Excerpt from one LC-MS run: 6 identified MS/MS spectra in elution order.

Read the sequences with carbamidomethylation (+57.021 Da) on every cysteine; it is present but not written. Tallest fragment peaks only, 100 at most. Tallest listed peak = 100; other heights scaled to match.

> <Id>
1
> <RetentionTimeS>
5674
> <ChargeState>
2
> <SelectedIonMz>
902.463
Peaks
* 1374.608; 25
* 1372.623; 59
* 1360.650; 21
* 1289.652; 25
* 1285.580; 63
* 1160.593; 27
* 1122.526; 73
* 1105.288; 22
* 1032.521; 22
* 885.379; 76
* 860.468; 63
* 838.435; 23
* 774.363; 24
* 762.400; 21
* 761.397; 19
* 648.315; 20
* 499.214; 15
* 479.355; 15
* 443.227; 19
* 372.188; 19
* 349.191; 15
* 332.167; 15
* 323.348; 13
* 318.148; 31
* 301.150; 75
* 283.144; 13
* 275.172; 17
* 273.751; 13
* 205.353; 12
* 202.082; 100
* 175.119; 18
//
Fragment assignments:
202.082 → b2+
301.150 → b3+
860.468 → y8+
1289.652 → y12+
762.400 → y7+ M+1
648.315 → y6+
761.397 → y7+
372.188 → b4+
443.227 → b5+
275.172 → y3+
283.144 → b3-H2O+
ID: SNVAAAEQTAVLQNMAGK at M+1
Assignment confidence: probable

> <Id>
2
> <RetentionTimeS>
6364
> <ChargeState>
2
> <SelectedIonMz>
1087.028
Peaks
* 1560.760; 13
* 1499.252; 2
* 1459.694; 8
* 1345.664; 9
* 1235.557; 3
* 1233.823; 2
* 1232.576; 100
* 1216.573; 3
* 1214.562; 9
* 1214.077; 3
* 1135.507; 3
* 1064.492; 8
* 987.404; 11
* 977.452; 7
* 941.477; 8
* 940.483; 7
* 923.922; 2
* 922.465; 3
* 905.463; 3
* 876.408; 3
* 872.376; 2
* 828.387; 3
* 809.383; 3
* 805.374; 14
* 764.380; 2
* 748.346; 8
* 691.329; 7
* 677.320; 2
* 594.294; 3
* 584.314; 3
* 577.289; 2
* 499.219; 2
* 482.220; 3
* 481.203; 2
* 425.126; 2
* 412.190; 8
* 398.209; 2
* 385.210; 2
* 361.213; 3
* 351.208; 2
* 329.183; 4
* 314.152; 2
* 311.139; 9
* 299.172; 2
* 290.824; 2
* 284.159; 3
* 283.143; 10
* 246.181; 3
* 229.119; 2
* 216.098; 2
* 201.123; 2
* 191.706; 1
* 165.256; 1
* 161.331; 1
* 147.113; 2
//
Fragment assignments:
1232.576 → y13+
805.374 → y8+
1560.760 → y16+
283.143 → a2+
311.139 → b2+
1214.562 → y13-H2O+
1345.664 → y14+
1459.694 → y15+
1064.492 → y11+
412.190 → b3+
748.346 → y7+
940.483 → b8+
977.452 → y10+
691.329 → y6+
329.183 → int(LTN)
876.408 → y9+
1135.507 → y12+
246.181 → y2+
594.294 → b5-H2O+
361.213 → y3+
922.465 → b8-H2O+
809.383 → b7-H2O+
577.289 → y5+
216.098 → int(TN)
499.219 → b4+
201.123 → int(SL)
147.113 → y1+
481.203 → b4-H2O+
ID: YFTSLTNLPASTAGGNSEDVK at M+1
Assignment confidence: secure

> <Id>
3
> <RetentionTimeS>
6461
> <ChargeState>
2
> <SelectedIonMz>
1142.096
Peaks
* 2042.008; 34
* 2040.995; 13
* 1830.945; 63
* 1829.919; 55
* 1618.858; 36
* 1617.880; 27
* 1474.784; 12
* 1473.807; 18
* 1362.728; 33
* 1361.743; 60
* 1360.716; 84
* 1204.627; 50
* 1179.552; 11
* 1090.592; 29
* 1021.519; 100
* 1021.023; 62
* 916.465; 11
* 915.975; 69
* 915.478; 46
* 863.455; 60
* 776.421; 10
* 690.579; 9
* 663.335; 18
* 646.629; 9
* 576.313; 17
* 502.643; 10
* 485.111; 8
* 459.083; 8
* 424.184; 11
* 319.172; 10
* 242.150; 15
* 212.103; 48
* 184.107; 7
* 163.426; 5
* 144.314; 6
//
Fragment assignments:
1021.519 → y21++ M+1
1360.716 → y14+
915.975 → y19++ M+1
1021.023 → y21++
863.455 → y9+
1829.919 → y19+
1204.627 → y12+
212.103 → int(PN)
915.478 → y19++
2042.008 → y21+ M+1
1090.592 → y11+
1617.880 → y17+
663.335 → y7+
1473.807 → y15+
576.313 → y6+
242.150 → b2+
2040.995 → y21+
424.184 → int(PNPD)
776.421 → y8+
319.172 → y3+
184.107 → int(PN-CO)
ID: LQPNPDGSIGVNQVSLSGSISGR at M+1
Assignment confidence: probable

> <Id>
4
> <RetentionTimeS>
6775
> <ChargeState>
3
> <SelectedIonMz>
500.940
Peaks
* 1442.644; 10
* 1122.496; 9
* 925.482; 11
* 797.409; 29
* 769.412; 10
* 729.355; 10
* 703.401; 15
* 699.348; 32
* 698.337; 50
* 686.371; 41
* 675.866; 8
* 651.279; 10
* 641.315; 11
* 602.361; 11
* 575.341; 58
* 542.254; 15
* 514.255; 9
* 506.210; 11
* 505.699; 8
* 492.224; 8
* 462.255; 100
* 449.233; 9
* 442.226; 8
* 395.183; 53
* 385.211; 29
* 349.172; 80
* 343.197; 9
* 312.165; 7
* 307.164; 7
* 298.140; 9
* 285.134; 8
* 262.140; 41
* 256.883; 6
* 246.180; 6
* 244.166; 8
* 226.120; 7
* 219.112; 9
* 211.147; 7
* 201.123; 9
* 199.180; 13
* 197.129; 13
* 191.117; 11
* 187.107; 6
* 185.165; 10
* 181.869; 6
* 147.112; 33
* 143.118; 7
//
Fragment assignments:
462.255 → y4+
349.172 → y3+
575.341 → y5+
395.183 → b3+
698.337 → b6+
262.140 → y2+
686.371 → y6-NH3+
147.112 → y1+
797.409 → b7+
703.401 → y6+
542.254 → b4+
925.482 → b8+
641.315 → b5+
769.412 → a7+
201.123 → int(LS)
514.255 → a4+
343.197 → y6-H2O++
285.134 → int(HF)
ID: AWHFVGVQILSDK at M+1
Assignment confidence: secure

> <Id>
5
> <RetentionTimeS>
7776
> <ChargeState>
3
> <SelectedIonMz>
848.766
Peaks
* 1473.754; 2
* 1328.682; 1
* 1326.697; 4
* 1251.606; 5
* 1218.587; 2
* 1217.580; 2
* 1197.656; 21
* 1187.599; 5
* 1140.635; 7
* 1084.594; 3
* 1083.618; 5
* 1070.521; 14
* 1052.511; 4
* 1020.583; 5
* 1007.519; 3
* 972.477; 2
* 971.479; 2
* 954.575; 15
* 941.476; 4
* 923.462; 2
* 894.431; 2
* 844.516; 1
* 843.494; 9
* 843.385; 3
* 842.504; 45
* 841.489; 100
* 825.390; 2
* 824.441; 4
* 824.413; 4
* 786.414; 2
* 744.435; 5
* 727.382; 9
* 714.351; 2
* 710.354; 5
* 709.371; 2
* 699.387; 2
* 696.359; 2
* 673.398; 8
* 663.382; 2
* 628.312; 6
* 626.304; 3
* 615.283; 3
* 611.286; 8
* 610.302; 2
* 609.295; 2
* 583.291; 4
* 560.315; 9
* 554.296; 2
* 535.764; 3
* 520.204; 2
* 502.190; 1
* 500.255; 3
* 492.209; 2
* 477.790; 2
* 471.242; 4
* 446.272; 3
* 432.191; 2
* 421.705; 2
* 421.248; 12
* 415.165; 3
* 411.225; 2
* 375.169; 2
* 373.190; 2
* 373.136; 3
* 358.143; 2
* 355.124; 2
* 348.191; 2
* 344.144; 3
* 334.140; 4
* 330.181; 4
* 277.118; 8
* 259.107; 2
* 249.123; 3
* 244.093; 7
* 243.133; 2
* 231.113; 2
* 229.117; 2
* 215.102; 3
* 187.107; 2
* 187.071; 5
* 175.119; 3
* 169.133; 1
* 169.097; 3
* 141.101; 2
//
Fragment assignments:
841.489 → y8+
1197.656 → y12+
954.575 → y9+
1070.521 → b10+
421.248 → y8++
727.382 → b7+
560.315 → y5+
611.286 → b6-NH3+
277.118 → int(EF)
673.398 → y6+
1140.635 → y11+
244.093 → int(EGG)
628.312 → b6+
187.071 → int(EG)
1083.618 → y10+
744.435 → y7+
710.354 → b7-NH3+
941.476 → b9+
1326.697 → y13+
334.140 → int(FEG)
1052.511 → b10-H2O+
175.119 → y1+
169.097 → int(PA)
249.123 → int(EF-CO)
446.272 → y4+
415.165 → b4-NH3+
373.136 → int(EGGE)
215.102 → int(VD)
344.144 → int(DVE)
358.143 → b3-NH3+
477.790 → y9++
923.462 → b9-H2O+
610.302 → b6-H2O+
375.169 → b3+
709.371 → b7-H2O+
1218.587 → b11+ M+1
141.101 → int(PA-CO)
259.107 → int(EF-H2O)
187.107 → int(VD-CO)
554.296 → int(PAINSA)
663.382 → b7-CH4SO+
411.225 → int(PVVD)
243.133 → int(EL)
229.117 → int(VE)
699.387 → a7+
1217.580 → b11+
432.191 → b4+
ID: QVM[+15.9949]GPVVDVEFEGGELPAINSALR at M+1
Assignment confidence: secure

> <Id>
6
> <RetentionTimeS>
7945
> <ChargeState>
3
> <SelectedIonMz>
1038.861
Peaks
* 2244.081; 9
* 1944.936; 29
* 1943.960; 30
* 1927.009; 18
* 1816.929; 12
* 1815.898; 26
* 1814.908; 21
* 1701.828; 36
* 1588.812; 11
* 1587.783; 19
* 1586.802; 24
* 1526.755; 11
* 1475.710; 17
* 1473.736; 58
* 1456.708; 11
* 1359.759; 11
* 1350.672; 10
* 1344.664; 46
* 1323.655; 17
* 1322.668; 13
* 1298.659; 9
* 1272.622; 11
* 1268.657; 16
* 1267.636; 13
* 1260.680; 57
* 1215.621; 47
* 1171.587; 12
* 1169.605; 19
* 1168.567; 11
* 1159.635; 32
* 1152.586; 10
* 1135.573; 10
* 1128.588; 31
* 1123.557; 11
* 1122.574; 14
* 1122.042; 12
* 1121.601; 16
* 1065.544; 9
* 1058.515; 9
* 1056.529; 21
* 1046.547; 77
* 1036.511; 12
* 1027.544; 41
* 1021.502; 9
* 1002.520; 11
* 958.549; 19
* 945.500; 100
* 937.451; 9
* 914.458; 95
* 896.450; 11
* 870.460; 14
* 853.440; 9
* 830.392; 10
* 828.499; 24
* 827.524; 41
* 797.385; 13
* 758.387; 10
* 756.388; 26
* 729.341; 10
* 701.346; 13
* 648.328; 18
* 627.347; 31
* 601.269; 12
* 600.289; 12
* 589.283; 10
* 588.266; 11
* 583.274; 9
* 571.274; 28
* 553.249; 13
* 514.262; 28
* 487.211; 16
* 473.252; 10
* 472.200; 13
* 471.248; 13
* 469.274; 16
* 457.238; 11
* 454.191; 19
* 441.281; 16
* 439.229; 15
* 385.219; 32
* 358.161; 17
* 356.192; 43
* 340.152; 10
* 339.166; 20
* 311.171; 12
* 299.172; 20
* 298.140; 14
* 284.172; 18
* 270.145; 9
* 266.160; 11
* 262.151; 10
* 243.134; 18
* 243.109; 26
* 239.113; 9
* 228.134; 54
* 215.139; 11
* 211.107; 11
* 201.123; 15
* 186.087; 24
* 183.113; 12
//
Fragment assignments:
914.458 → y8+
228.134 → b2+
1215.621 → y11+
1344.664 → y12+
356.192 → b4+
1027.544 → y9+
1701.828 → y15+
385.219 → y3+
627.347 → y5+
1128.588 → y10+
1943.960 → y17+
514.262 → y4+
1815.898 → y16+ M+1
243.109 → int(NAG)
756.388 → y6+
186.087 → int(NA)
1586.802 → y14+
1056.529 → b11+
1814.908 → y16+
339.166 → b4-NH3+
299.172 → b3+
1169.605 → b12+
284.172 → y2+
243.134 → int(IE)
358.161 → int(ELD)
469.274 → b5+
441.281 → a5+
201.123 → int(LS)
870.460 → b9+
471.248 → int(IELD)
1171.587 → y21++
1122.042 → y20++
183.113 → int(LS-H2O)
215.139 → int(LT)
896.450 → y8-H2O+
1526.755 → b15+
211.107 → b2-NH3+
266.160 → y2-H2O+
340.152 → int(ELD-H2O)
1152.586 → b12-NH3+
853.440 → b9-NH3+
1298.659 → b13+
239.113 → int(TH)
ID: INAGLTSNVDAIELDLEESTLSAEIETHK at M+2
Assignment confidence: secure

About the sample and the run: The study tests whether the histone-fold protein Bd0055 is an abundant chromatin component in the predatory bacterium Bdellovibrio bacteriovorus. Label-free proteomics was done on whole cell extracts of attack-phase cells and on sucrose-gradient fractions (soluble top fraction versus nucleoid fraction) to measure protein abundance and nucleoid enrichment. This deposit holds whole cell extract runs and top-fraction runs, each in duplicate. The sample: organism: Bdellovibrio bacteriovorus; material: cells; extract: whole cell extract; method: Q Exactive, HCD, 120 min gradient. The protease used was trypsin. Fragmentation was carried out by HCD.